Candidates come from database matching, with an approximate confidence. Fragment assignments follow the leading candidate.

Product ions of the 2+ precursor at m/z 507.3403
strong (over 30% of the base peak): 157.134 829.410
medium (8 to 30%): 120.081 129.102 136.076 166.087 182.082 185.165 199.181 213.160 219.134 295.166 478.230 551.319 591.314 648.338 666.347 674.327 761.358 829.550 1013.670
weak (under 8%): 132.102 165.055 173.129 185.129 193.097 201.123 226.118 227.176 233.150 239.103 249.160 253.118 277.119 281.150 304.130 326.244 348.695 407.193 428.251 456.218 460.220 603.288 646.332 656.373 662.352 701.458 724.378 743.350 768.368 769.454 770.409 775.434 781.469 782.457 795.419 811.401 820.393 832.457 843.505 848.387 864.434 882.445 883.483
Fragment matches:
  132.10 y1+ +I
  701.46 y6+
  829.55 y7+ +K
  185.13 b2+ +AL
  157.13 a2+
  1013.67 precursor+
Best candidate: ALKIKISQI [0.40] or anything else [0.60]
Probably co-isolated: ALYDKALGY (2+), giving y1+ 182.08, y2+ 239.10, y5+ 551.32, b5+ 591.31, b6+ 662.35, y6+ 666.35, b7+ 775.43, y7+ 829.41, b8+ 832.46

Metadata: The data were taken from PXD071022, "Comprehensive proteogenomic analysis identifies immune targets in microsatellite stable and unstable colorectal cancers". Sample origin: Homo sapiens. Recorded for this sample: material: primary tumor tissue (colon); clinical group: colorectal adenocarcinoma; extract: HLA class I peptides (W6/32 immunoprecipitation). There was no protease digestion in this experiment. What were the spectra measured on? Orbitrap Ascend.